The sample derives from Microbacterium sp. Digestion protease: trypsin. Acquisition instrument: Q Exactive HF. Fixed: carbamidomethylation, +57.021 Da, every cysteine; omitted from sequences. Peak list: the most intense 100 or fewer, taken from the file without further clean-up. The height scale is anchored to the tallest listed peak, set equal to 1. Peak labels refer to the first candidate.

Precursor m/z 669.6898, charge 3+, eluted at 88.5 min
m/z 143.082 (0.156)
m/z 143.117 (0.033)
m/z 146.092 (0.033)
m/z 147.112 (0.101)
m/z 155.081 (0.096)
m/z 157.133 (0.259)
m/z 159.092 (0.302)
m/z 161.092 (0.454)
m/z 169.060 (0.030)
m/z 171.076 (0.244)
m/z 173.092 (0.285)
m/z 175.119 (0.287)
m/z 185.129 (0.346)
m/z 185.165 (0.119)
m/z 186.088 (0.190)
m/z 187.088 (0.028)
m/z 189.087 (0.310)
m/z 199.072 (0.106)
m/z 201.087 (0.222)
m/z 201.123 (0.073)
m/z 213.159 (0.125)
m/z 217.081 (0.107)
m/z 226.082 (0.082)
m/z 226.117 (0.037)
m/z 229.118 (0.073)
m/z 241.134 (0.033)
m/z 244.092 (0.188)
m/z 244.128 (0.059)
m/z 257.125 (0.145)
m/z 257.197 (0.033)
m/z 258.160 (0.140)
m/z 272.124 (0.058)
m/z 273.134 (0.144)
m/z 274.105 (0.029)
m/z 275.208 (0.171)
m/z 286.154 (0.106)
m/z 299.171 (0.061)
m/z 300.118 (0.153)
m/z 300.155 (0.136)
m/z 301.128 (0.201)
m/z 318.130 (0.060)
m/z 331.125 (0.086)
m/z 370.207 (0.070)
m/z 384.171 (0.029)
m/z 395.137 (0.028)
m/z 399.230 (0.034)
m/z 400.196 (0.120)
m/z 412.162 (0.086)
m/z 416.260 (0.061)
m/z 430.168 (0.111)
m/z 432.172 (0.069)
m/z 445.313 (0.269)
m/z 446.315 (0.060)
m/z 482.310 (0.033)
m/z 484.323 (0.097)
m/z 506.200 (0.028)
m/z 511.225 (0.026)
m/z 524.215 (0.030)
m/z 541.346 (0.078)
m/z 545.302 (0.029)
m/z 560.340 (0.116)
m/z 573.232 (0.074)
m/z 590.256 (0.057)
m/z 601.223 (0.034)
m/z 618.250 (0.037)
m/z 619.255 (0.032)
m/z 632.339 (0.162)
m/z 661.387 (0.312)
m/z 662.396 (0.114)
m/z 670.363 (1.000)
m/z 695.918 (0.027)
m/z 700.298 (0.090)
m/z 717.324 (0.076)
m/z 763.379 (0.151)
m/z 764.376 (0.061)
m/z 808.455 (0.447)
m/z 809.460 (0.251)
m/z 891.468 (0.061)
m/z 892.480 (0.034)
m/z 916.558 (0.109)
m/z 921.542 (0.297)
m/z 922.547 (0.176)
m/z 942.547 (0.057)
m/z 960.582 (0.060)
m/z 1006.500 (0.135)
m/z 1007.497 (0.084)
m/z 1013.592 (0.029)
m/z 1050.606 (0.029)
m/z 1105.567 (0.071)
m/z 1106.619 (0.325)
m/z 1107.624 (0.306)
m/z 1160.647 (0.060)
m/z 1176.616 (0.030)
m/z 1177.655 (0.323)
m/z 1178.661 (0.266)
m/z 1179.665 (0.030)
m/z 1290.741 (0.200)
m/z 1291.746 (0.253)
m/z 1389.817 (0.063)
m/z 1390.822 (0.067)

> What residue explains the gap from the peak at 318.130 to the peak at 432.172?
Observed difference: 114.042. Matching residue: asparagine (N). Residue mass: 114.043.

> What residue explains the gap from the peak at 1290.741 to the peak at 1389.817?
Between the peaks lies a gap of 99.076, matching valine (V), for which the residue mass is 99.068.

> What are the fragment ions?
147.112 y1+ | 157.133 int. LA-CO | 159.092 imm. W | 161.092 a2+ | 171.076 b2-H2O+ | 185.129 int. LA | 185.165 int. VL-CO | 186.088 int. GQ | 189.087 b2+ | 199.072 int. SE-H2O | 213.159 int. VL | 217.081 int. SE | 226.082 int. EN-H2O | 244.092 int. EN | 257.125 int. AGQ | 257.197 y2-H2O+ | 258.160 int. WV-CO | 273.134 int. NW-CO | 274.105 int. TDG | 275.208 y2+ | 286.154 int. WV | 299.171 int. GQL | 300.118 b3-H2O+ | 301.128 int. NW | 318.130 b3+ | 331.125 int. SEN | 370.207 int. LAGQ | 400.196 int. NWV | 412.162 int. ENW-H2O | 430.168 int. ENW | 432.172 b4+ | 445.313 y4+ | 446.315 y4+ iso1 | 545.302 y10-NH3++ | 560.340 y5+ | 590.256 a5+ | 601.223 b5-NH3+ | 618.250 b5+ | 661.387 y6+ | 662.396 y6+ iso1 | 700.298 b6-NH3+ | 717.324 b6+ | 808.455 y7+ | 809.460 y7+ iso1 | 921.542 y8+ | 922.547 y8+ iso1 | 1106.619 y10+ | 1107.624 y10+ iso1 | 1177.655 y11+ | 1178.661 y11+ iso1 | 1179.665 y11+ iso2 | 1290.741 y12+ | 1291.746 y12+ iso1 | 1389.817 y13+ | 1390.822 y13+ iso1

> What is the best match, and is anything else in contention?
TSENWVLAGQLFTDGLKK, 0.99

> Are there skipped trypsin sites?
The number of missed sites is 1: after K17.